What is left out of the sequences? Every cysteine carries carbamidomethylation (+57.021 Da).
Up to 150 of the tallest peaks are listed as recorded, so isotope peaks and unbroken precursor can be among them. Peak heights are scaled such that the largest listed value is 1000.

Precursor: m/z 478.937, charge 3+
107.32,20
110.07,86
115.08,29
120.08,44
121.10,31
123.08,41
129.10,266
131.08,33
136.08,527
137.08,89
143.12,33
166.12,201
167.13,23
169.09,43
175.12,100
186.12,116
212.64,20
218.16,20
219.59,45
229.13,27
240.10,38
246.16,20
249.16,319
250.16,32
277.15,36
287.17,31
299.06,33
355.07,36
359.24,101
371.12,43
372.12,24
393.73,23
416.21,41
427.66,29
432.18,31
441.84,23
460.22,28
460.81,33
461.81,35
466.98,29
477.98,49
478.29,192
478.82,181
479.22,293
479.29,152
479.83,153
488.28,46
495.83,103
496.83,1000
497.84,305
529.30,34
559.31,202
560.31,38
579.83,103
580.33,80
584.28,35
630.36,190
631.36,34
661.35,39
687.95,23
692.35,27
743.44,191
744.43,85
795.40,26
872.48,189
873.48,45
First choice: LYTGKELAAELAR
Probability correct: 99%
Modified residues: none
Calculated mass: 1433.7878 Da
From protein: Mitogen-activated protein kinase kinase kinase 5 (MAP3K5, Q99683)
Protein's organism: Homo sapiens
Marked peaks: 136.08 imm. Y, 249.16 a2, 559.31 y5, 743.44 y7, 630.36 y6, 872.48 y8, 186.12 internal GK, 579.83 y11²⁺, 359.24 y3, 175.12 y1, 137.08 imm. Y iso1, 744.43 y7 iso1, 580.33 y11²⁺ iso1, 488.28 y4, 873.48 y8 iso1, 416.21 internal TGKE, 661.35 y12²⁺, 560.31 y5 iso1, 277.15 b2, 631.36 y6 iso1, 529.30 y10²⁺, 250.16 a2 iso1, 287.17 internal TGK, 229.13 y2-NH3, 692.35 b6, 246.16 y2

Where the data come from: Organism of origin: Homo sapiens. The study examines how the apoptosis signal-regulating kinase (ASK1, ASK2, ASK3) signalosome assembles and what its stoichiometry is in human cells under stress from the lipid electrophile 4-hydroxynonenal (HNE). Tagged and endogenous ASK proteins were immunoprecipitated from cells treated with HNE or ethanol vehicle, with control pull-downs and ASK1 siRNA knockdown, then analysed by targeted mass spectrometry with calibration curves. Complexes were also separated by size exclusion chromatography. Recorded for this sample: tag: TAP. Fragmented using HCD.